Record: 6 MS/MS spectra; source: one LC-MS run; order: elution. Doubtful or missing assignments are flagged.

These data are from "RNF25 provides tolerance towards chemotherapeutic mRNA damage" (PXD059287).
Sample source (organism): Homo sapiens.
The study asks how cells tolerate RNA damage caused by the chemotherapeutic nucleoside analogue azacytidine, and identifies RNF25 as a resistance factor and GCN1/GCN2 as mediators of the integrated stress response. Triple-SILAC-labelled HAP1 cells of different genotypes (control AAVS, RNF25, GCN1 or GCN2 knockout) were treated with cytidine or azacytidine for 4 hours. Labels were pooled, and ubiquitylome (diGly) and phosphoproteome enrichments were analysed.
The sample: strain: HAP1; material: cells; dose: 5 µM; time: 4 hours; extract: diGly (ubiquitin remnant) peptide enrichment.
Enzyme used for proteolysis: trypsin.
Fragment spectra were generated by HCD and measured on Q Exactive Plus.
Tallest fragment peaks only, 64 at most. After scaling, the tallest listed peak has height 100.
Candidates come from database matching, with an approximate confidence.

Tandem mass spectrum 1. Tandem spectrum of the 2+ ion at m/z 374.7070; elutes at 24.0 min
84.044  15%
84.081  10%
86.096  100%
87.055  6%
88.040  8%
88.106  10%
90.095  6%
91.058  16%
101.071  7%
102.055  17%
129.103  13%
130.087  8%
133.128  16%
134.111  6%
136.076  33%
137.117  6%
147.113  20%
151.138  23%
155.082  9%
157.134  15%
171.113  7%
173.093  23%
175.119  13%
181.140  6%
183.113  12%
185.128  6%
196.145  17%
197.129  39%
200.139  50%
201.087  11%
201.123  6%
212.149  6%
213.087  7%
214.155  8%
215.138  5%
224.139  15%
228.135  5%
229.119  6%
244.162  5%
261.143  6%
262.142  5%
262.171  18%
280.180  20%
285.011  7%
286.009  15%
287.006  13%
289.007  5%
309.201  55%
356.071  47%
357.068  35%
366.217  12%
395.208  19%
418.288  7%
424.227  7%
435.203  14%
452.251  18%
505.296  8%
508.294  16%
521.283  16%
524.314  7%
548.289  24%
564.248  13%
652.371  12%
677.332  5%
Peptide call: NLPDPGK(+8) [possible, 50%]; or another sequence or form [possible, 50%]
Annotated peaks: [(86.10, "Imm-L/I"), (309.20, "y3"), (200.14, "a2"), (521.28, "y5"), (88.04, "Imm-D"), (424.23, "y4"), (212.15, "y2"), (137.12, "y1-H2O"), (261.14, "y5^2"), (87.06, "a1"), (228.14, "b2")]

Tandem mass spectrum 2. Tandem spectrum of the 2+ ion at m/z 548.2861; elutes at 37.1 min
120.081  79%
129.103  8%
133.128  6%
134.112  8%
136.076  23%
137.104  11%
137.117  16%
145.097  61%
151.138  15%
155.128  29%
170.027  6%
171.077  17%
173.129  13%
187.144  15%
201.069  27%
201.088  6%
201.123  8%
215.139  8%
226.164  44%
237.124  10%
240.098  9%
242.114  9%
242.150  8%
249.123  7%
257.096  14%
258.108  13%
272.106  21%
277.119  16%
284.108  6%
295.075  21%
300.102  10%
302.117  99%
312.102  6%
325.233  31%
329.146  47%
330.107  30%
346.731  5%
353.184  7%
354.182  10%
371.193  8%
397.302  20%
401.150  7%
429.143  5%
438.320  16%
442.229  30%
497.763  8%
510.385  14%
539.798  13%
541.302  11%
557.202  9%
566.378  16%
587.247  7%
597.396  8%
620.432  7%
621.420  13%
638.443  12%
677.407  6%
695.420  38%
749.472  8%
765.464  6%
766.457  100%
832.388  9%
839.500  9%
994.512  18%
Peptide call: TC[+125.0477]AEQIVAK[+8.0142] [probable, 90%]
Annotated peaks: [(766.46, "y7"), (302.12, "a2"), (329.15, "int. AEQ"), (226.16, "y2"), (695.42, "y6"), (325.23, "y3"), (442.23, "int. AEQI"), (155.13, "y1"), (994.51, "y8"), (566.38, "y5"), (137.12, "y1-H2O"), (438.32, "y4"), (557.20, "int. C[+125.0477]AEQ"), (497.76, "y8^2"), (371.19, "int. EQI"), (353.18, "int. EQI-H2O"), (401.15, "b3"), (312.10, "b2-H2O"), (677.41, "y6-H2O"), (429.14, "int. C[+125.0477]AE")]

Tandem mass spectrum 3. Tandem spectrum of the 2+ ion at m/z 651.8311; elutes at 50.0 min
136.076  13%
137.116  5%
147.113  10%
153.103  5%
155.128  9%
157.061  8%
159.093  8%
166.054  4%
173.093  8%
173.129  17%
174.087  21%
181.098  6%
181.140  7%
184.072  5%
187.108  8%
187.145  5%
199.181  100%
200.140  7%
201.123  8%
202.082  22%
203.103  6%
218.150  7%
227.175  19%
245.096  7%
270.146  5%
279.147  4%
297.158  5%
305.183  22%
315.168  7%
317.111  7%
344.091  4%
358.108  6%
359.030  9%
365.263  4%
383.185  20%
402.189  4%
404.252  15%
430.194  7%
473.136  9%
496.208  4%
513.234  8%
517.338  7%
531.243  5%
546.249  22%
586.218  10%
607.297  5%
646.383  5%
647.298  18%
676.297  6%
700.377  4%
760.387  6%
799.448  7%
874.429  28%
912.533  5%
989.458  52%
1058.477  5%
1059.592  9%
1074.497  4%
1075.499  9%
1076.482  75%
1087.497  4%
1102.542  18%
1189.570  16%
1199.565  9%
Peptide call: IISDNLTYC[+125.0477]K[+8.0142] [probable, 90%]
Annotated peaks: [(199.18, "a2"), (1076.48, "y8"), (989.46, "y7"), (874.43, "y6"), (546.25, "y3"), (383.19, "y2"), (227.18, "b2"), (647.30, "y4"), (173.13, "int. IS-CO"), (1189.57, "y9"), (136.08, "Imm-Y"), (155.13, "y1"), (201.12, "int. IS"), (317.11, "int. SDN"), (430.19, "int. ISDN"), (760.39, "y5"), (1058.48, "y8-H2O"), (137.12, "y1-H2O")]

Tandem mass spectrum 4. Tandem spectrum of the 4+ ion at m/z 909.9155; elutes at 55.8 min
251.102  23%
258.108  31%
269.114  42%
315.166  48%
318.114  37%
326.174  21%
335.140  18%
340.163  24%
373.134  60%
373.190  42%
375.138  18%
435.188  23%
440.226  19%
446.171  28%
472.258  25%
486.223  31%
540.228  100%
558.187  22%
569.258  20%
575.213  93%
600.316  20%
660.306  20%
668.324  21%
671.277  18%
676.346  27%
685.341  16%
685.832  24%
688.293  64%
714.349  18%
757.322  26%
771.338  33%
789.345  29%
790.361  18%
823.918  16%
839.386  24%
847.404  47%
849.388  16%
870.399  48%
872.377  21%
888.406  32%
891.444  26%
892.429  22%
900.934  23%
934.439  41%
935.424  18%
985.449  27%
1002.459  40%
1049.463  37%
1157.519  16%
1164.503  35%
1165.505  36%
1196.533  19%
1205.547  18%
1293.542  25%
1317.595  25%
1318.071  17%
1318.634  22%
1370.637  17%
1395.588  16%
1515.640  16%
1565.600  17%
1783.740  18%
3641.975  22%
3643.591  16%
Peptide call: AMDQEITVNPQFVQK(gg)SM(ox)GSQEDDSGNKPSSYS picked at isotope +2 [possible, 50%]; or AMDQEITVNPQFVQKSM(ox)GSQEDDSGNK(gg)PSSYS picked at isotope +2 [unlikely, 30%]; or another sequence or form [unlikely, 20%]
The doubt is over which residue is modified.
Annotated peaks for the first candidate: [(540.23, "y5"), (575.21, "b5"), (688.29, "b6"), (373.13, "int. DQE"), (315.17, "int. TVN"), (870.40, "b8-H2O"), (269.11, "y2"), (373.19, "int. PQF"), (1002.46, "b9"), (318.11, "b3"), (771.34, "b7-H2O"), (888.41, "b8"), (486.22, "int. DQEI"), (789.35, "b7"), (446.17, "b4"), (472.26, "int. PQFV"), (340.16, "int. NPQ"), (839.39, "y8"), (435.19, "int. PSSY"), (251.10, "y2-H2O"), (558.19, "b5-NH3"), (668.32, "y6"), (600.32, "int. PQFVQ"), (660.31, "a6"), (671.28, "b6-NH3")]

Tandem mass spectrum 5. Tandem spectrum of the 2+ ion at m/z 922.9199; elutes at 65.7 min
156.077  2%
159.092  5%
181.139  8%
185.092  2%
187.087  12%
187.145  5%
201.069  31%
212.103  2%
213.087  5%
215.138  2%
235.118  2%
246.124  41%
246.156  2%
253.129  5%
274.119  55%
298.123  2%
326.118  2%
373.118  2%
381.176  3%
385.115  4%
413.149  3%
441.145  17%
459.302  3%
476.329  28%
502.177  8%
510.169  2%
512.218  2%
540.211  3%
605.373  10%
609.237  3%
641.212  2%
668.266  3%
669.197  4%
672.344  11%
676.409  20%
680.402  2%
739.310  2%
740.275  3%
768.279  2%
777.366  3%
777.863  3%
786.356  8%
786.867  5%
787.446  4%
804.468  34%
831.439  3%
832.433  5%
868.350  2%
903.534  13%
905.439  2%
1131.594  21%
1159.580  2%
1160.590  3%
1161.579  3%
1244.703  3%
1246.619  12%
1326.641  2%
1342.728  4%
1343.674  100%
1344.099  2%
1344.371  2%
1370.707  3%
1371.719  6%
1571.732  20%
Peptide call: SWC[+125.0477]PDC[+125.0477]VQAEPVVR[+6.0201] [probable, 90%]
Annotated peaks: [(1343.67, "y11"), (274.12, "b2"), (246.12, "a2"), (804.47, "y7"), (476.33, "y4"), (1131.59, "y9"), (1571.73, "y12"), (676.41, "y6"), (441.15, "int. C[+125.0477]PD"), (903.53, "y8"), (1246.62, "y10"), (672.34, "y11^2"), (605.37, "y5"), (502.18, "b3"), (181.14, "y1"), (159.09, "Imm-W"), (213.09, "int. PD"), (669.20, "int. C[+125.0477]PDC[+125.0477]"), (787.45, "y7-NH3"), (540.21, "int. PDC[+125.0477]V"), (777.86, "y12-NH3^2"), (459.30, "y4-NH3"), (777.37, "y12-H2O^2"), (326.12, "int. C[+125.0477]P"), (1326.64, "y11-NH3"), (185.09, "int. PD-CO"), (298.12, "int. C[+125.0477]P-CO"), (739.31, "int. PDC[+125.0477]VQA")]

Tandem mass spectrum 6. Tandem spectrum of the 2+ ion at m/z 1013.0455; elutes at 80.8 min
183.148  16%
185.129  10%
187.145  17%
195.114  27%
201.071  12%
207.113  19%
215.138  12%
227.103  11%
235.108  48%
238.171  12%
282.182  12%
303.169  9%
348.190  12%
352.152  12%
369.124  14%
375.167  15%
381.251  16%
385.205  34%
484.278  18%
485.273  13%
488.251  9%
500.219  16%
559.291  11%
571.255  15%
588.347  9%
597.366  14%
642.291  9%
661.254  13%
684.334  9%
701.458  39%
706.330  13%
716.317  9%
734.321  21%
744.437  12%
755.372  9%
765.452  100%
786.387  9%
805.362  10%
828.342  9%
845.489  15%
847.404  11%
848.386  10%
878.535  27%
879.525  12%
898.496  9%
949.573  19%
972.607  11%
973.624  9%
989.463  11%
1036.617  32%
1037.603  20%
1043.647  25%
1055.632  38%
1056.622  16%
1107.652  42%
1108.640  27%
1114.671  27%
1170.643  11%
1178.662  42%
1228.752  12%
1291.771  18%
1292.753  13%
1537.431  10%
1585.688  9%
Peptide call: YAIC[+125.0477]SALAASALPALVM[+15.9949]SK[+4.0251] [probable, 90%]
Annotated peaks: [(765.45, "y7"), (235.11, "b2"), (1178.66, "y12"), (1107.65, "y11"), (385.21, "y3"), (1036.62, "y10"), (878.54, "y8"), (1043.65, "y11-CH4SO"), (734.32, "b6"), (207.11, "a2"), (949.57, "y9"), (1291.77, "y13"), (484.28, "y4"), (381.25, "int. PALV"), (500.22, "int. AIC[+125.0477]S"), (597.37, "y5"), (706.33, "a6"), (282.18, "int. ALP"), (348.19, "b3"), (238.17, "y2"), (847.40, "b7"), (972.61, "y10-CH4SO"), (989.46, "b9"), (185.13, "int. AI"), (716.32, "b6-H2O")]